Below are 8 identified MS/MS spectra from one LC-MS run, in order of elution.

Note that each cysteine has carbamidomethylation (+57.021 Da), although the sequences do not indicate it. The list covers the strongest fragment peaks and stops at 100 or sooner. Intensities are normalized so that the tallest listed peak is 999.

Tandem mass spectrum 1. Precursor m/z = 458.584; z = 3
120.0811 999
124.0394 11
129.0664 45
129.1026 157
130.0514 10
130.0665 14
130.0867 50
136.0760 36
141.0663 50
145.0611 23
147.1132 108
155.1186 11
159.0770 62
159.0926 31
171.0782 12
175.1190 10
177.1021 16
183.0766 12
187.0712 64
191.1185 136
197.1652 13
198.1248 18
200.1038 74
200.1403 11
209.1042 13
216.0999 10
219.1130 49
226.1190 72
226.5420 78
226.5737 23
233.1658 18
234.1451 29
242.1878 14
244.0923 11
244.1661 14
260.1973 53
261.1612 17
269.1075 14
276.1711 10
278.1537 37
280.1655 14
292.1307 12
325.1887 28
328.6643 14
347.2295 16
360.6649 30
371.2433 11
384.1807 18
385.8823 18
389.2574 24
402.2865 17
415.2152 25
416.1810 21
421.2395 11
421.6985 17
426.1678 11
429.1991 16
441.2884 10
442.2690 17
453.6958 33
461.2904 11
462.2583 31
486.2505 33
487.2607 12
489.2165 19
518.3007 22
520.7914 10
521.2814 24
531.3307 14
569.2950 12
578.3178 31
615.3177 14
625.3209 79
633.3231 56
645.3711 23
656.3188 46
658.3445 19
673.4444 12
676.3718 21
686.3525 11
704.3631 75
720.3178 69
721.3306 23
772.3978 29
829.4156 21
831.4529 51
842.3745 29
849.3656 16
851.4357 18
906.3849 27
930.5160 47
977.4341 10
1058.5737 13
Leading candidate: FAPQVWNEVRK
Confidence: 99%
Mods: none
Share of listed intensity explained: 51%
Protein: HD superfamily hydrolase (Ferpe_1347, H9UD31)
Species: Fervidobacterium pennivorans
Residues the ladder does not order: F1-A2, V9-R10
Interpreted peaks:
147.1132 → y1
402.2865 → y3
531.3307 → y4
645.3711 → y5
831.4529 → y6
930.5160 → y7
1058.5737 → y8
578.3178 → y9^2+
385.8823 → y9^3+
219.1130 → b2
129.1026 → y1-H2O
130.0867 → y1-NH3
520.7914 → y8-H2O^2+
521.2814 → y8-NH3^2+
191.1185 → a2
198.1248 → internal PQ-CO
216.0999 → internal NE-CO
226.1190 → internal PQ
244.0923 → internal NE
325.1887 → internal PQV
120.0811 → imm F
159.0926 → imm W

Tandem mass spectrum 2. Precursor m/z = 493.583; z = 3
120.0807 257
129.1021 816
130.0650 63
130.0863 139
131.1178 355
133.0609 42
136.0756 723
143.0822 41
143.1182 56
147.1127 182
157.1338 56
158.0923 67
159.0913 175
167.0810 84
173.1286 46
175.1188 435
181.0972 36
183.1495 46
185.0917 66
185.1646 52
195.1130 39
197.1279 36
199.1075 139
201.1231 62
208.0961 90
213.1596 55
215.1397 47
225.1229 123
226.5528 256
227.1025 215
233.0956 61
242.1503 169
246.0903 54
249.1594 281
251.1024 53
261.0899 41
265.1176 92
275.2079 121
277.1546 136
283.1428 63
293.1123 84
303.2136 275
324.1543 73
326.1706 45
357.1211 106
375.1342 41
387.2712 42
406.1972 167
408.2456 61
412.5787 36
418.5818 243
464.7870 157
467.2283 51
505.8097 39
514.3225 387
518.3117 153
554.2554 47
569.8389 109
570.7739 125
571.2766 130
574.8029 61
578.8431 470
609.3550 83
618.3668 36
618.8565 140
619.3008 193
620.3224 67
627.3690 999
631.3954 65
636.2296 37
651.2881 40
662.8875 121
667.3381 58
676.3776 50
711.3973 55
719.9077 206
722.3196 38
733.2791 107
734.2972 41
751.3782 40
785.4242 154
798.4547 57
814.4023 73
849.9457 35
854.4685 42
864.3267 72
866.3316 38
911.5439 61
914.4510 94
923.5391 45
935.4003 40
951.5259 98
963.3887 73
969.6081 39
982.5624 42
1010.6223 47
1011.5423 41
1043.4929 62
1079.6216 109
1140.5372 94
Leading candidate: LQPPEYMDMVKK
Confidence: 99%
Mods: none
Share of listed intensity explained: 24%
Protein: Radical SAM family uncharacterized protein (Ferpe_1088, H9UCF0)
Species: Fervidobacterium pennivorans
Residues the ladder does not order: L1-Q2, M7-V10
Interpreted peaks:
147.1127 → y1
275.2079 → y2
751.3782 → y6
914.4510 → y7
1043.4929 → y8
1140.5372 → y9
570.7739 → y9^2+
619.3008 → y10^2+
242.1503 → b2
129.1021 → y1-H2O
130.0863 → y1-NH3
225.1229 → b2-NH3
136.0756 → imm Y
571.2766 → y9^2+ 13C

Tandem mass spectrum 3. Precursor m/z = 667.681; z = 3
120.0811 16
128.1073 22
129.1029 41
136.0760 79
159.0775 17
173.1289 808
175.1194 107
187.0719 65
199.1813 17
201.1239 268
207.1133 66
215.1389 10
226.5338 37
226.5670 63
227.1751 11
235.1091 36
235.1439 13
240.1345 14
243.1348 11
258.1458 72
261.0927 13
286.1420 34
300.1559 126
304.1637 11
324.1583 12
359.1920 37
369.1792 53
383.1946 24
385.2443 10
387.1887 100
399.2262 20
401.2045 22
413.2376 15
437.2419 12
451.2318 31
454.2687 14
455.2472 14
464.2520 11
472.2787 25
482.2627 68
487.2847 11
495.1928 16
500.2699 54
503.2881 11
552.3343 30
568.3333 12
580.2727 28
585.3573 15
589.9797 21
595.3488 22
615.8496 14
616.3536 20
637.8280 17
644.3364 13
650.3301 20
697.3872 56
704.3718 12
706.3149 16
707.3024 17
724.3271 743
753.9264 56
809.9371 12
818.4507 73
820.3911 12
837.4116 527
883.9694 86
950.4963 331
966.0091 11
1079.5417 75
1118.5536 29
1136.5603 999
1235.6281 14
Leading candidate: AYMEIYKELRPGEVFR
Confidence: 90%
Mods: none
Share of listed intensity explained: 12%
Protein: DNA-directed RNA polymerase subunit beta (rpoB, H9UF09)
Species: Fervidobacterium pennivorans
Residues the ladder does not order: A1-Y2, K7-E8, L9-R10, G12-F15
Interpreted peaks:
175.1194 → y1
304.1637 → y5^2+
704.3718 → y6
487.2847 → y8^2+
615.8496 → y10^2+
697.3872 → y11^2+
753.9264 → y12^2+
818.4507 → y13^2+
883.9694 → y14^2+
235.1091 → b2
495.1928 → b4
809.9371 → y13-NH3^2+
207.1133 → a2
120.0811 → imm F
136.0760 → imm Y
616.3536 → y10^2+ 13C

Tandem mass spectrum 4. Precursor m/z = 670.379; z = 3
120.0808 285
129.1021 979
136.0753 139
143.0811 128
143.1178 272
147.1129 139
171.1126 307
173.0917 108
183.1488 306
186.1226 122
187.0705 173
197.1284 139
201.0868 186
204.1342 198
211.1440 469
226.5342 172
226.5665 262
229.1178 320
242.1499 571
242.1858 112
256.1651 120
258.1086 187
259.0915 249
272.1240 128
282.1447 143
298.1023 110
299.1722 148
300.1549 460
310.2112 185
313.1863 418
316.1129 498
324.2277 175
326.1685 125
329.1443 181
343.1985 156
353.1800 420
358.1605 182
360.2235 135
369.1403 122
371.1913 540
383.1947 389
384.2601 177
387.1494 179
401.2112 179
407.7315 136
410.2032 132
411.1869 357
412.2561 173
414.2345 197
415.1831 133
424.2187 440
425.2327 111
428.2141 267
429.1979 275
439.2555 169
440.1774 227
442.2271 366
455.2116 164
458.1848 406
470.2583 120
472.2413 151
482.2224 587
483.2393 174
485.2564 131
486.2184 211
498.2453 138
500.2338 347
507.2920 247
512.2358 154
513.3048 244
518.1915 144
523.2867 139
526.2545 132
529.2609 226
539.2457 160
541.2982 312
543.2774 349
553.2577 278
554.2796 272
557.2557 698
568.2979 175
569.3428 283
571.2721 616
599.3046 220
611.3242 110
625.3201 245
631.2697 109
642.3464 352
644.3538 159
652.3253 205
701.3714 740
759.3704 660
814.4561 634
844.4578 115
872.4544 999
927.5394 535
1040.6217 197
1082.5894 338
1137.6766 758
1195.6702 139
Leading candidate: KIMEAGEIPLLIGHFGVGK
Confidence: 99%
Mods: none
Share of listed intensity explained: 37%
Protein: ATPase family protein associated with various cellular activities (AAA) (Ferpe_1504, H9UDI0)
Species: Fervidobacterium pennivorans
Residues the ladder does not order: K1-I2, M3-E7, G16-V17
Interpreted peaks:
147.1129 → y1
204.1342 → y2
360.2235 → y4
507.2920 → y5
644.3538 → y6
701.3714 → y7
814.4561 → y8
407.7315 → y8^2+
927.5394 → y9
1040.6217 → y10
1137.6766 → y11
569.3428 → y11^2+
242.1858 → b2
759.3704 → b7
872.4544 → b8
485.2564 → b9^2+
1082.5894 → b10
1195.6702 → b11
129.1021 → y1-H2O
186.1226 → y2-H2O
343.1985 → y4-NH3
428.2141 → b8-NH3^2+
844.4578 → a8
258.1086 → internal EAG
282.1447 → internal GEI-H2O
300.1549 → internal GEI
324.2277 → internal IPL
371.1913 → internal AGEI
387.1494 → internal EAGE
120.0808 → imm F

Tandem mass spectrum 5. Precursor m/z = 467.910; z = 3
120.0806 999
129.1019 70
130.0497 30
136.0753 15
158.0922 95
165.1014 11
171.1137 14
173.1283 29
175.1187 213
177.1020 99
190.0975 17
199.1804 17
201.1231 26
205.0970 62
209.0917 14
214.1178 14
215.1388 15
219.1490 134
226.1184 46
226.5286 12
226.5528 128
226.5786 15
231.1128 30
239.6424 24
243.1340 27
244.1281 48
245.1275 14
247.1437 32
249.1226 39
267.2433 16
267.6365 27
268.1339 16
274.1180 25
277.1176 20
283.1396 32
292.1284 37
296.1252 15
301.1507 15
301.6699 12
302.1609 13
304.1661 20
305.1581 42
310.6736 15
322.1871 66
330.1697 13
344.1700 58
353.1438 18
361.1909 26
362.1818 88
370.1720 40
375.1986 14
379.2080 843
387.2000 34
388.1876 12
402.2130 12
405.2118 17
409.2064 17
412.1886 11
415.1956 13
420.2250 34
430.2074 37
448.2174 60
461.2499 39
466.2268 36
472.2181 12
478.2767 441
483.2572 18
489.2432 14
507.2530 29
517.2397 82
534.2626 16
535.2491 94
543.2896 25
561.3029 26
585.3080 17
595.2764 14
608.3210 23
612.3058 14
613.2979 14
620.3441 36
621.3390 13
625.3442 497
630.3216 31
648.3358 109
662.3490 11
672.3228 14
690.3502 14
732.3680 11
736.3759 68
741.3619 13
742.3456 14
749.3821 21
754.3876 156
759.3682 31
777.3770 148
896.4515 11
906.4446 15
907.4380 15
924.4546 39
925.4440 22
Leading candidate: DKGFSLEFVGFR
Confidence: 99%
Mods: none
Share of listed intensity explained: 81%
Protein: DNA-directed RNA polymerase subunit beta (rpoB, H9UF09)
Species: Fervidobacterium pennivorans
Residues the ladder does not order: D1-K2
Interpreted peaks:
175.1187 → y1
322.1871 → y2
379.2080 → y3
478.2767 → y4
239.6424 → y4^2+
625.3442 → y5
754.3876 → y6
244.1281 → b2
301.1507 → b3
448.2174 → b4
535.2491 → b5
648.3358 → b6
777.3770 → b7
158.0922 → y1-NH3
305.1581 → y2-NH3
362.1818 → y3-NH3
461.2499 → y4-NH3
608.3210 → y5-NH3
736.3759 → y6-H2O
226.1184 → b2-H2O
283.1396 → b3-H2O
430.2074 → b4-H2O
517.2397 → b5-H2O
630.3216 → b6-H2O
759.3682 → b7-H2O
420.2250 → a4
507.2530 → a5
620.3441 → a6
749.3821 → a7
173.1283 → internal SL-CO
177.1020 → internal GF-CO
201.1231 → internal SL
205.0970 → internal GF
215.1388 → internal LE-CO
219.1490 → internal FV-CO
243.1340 → internal LE
247.1437 → internal FV
249.1226 → internal EF-CO
274.1180 → internal GFS-H2O
277.1176 → internal EF
292.1284 → internal GFS
304.1661 → internal FVG
405.2118 → internal GFSL
120.0806 → imm F

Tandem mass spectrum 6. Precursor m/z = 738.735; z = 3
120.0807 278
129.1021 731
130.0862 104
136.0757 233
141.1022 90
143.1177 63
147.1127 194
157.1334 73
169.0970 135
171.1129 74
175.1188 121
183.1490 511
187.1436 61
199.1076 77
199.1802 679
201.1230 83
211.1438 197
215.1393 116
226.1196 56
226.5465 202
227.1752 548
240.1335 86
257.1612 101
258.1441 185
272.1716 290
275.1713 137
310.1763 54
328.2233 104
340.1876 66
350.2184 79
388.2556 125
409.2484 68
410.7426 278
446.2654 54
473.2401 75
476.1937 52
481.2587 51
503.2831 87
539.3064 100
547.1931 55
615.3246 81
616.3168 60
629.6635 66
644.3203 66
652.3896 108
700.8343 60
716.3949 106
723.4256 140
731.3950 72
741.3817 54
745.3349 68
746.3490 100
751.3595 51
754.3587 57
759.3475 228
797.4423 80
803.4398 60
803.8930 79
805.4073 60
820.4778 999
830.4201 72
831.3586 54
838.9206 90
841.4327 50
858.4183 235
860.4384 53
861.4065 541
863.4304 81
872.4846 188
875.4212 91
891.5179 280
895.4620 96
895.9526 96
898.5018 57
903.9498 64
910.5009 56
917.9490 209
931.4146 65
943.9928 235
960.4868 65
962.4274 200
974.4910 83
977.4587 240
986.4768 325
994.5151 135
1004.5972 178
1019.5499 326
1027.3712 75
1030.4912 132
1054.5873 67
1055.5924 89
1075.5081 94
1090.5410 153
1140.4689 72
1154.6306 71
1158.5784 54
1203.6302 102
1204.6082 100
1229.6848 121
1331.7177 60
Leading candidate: ILTPIESEKLIDMDEVIQK
Confidence: 99%
Mods: none
Share of listed intensity explained: 29%
Protein: ATP-dependent protease ATPase subunit HslU (hslU, H9UA01)
Species: Fervidobacterium pennivorans
Residues the ladder does not order: E6-E8, D12-M13, D14-V16
Interpreted peaks:
147.1127 → y1
275.1713 → y2
388.2556 → y3
731.3950 → y6
977.4587 → y8
1090.5410 → y9
1203.6302 → y10
1331.7177 → y11
838.9206 → y14^2+
895.4620 → y15^2+
943.9928 → y16^2+
629.6635 → y16^3+
994.5151 → y17^2+
227.1752 → b2
328.2233 → b3
129.1021 → y1-H2O
130.0862 → y1-NH3
257.1612 → y2-H2O
258.1441 → y2-NH3
199.1802 → a2
340.1876 → internal PIE
473.2401 → internal LIDM

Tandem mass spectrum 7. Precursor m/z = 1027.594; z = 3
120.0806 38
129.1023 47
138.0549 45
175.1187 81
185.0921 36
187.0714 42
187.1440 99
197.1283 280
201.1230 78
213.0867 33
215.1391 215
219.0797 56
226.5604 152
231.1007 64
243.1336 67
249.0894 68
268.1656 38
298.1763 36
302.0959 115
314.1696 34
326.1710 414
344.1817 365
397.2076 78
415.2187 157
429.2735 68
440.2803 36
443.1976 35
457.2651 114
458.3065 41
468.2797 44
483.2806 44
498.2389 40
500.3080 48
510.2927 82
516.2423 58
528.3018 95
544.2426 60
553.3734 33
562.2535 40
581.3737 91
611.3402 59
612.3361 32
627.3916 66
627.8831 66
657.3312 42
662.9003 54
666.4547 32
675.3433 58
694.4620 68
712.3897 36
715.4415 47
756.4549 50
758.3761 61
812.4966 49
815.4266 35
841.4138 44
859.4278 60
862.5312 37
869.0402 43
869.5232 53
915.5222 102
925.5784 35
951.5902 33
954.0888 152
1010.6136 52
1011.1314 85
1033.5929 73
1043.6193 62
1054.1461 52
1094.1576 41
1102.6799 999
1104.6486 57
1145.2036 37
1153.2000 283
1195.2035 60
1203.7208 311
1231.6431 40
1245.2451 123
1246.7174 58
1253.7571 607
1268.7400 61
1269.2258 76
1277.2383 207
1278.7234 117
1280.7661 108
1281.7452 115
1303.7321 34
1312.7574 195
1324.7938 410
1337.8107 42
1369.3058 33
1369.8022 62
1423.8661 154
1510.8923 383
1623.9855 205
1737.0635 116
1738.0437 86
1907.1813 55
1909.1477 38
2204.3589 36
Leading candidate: LTELAM[Oxidation]TTPSLGLLLSVAPIKAEKEVIAR
Confidence: 99%
Mods: oxidation on M6
Share of listed intensity explained: 77%
Protein: Alcohol dehydrogenase, class IV (Ferpe_1767, H9UE77)
Species: Fervidobacterium pennivorans
Residues the ladder does not order: L1-T2, S10-L11, P19-I20, A22-E23, K24-E25, V26-A28
Interpreted peaks:
175.1187 → y1
458.3065 → y4
715.4415 → y6
915.5222 → y8
1043.6193 → y9
1253.7571 → y11
627.3916 → y11^2+
1324.7938 → y12
662.9003 → y12^2+
1423.8661 → y13
1510.8923 → y14
1623.9855 → y15
812.4966 → y15^2+
1737.0635 → y16
869.0402 → y16^2+
925.5784 → y17^2+
1907.1813 → y18
954.0888 → y18^2+
1054.1461 → y20^2+
2204.3589 → y21
1102.6799 → y21^2+
1153.2000 → y22^2+
1203.7208 → y23^2+
1277.2383 → y24^2+
1312.7574 → y25^2+
1369.3058 → y26^2+
215.1391 → b2
344.1817 → b3
457.2651 → b4
528.3018 → b5
675.3433 → b6
1094.1576 → y21-NH3^2+
1195.2035 → y23-NH3^2+
1245.2451 → y24-CH4SO^2+
1268.7400 → y24-NH3^2+
1280.7661 → y25-CH4SO^2+
197.1283 → b2-H2O
326.1710 → b3-H2O
510.2927 → b5-H2O
611.3402 → b6-CH4SO
657.3312 → b6-H2O
712.3897 → b7-CH4SO
758.3761 → b7-H2O
859.4278 → b8-H2O
1303.7321 → b25-NH3^2+
187.1440 → a2
429.2735 → a4
500.3080 → a5
185.0921 → internal PS
201.1230 → internal SL
219.0797 → internal AM[Oxidation]
243.1336 → internal EL
249.0894 → internal M[Oxidation]T
268.1656 → internal VAP
298.1763 → internal PSL
314.1696 → internal ELA
415.2187 → internal TELA
468.2797 → internal PSLGL
1369.8022 → y26^2+ 13C

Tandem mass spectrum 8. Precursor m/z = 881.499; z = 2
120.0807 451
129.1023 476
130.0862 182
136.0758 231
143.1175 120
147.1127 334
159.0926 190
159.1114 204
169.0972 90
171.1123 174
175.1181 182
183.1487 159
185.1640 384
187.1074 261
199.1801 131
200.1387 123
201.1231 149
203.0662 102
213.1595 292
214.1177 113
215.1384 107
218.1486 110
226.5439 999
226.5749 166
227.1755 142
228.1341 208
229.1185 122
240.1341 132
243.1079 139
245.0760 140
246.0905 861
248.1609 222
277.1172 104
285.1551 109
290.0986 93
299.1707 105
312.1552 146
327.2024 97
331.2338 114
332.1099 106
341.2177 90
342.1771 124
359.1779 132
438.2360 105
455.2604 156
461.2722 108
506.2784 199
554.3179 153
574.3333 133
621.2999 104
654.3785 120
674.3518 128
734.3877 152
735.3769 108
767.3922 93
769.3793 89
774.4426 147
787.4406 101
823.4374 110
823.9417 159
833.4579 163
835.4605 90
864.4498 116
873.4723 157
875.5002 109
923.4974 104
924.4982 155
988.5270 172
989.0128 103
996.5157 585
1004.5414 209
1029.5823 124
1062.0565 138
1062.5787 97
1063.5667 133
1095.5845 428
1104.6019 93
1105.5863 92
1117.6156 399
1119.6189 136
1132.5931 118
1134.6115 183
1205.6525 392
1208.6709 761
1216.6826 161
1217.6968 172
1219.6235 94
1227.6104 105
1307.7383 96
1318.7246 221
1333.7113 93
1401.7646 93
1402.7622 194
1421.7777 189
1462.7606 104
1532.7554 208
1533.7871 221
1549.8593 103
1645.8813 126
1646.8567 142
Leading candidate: IVQNVLVYVLDMSLR
Confidence: 99%
Mods: none
Share of listed intensity explained: 24%
Protein: Valine--tRNA ligase (valS, H9UBI1)
Species: Fervidobacterium pennivorans
Residues the ladder does not order: I1-V2, M12-L14
Interpreted peaks:
175.1181 → y1
506.2784 → y4
621.2999 → y5
734.3877 → y6
833.4579 → y7
996.5157 → y8
1095.5845 → y9
1208.6709 → y10
1307.7383 → y11
654.3785 → y11^2+
1421.7777 → y12
213.1595 → b2
341.2177 → b3
455.2604 → b4
438.2360 → b4-NH3
185.1640 → a2
327.2024 → internal NVL
342.1771 → internal VQN
136.0758 → imm Y
Probable second peptide in the scan: MNIGQVLETSLGWLAK, charge 2, m/z 880.47; its peaks: y1 147.1127, y2 218.1486, b2 246.0905, y3 331.2338, y5 574.3333, y8 875.5002, y9 1004.5414, y13 1401.7646

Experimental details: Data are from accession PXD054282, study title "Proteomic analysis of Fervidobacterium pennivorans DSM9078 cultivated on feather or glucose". Derived from Fervidobacterium pennivorans DSM 9078. Conditions of this sample: strain: DSM 9078; genome: CP003260. Enzyme used for proteolysis: trypsin. Mass spectrometer: Orbitrap Exploris 480.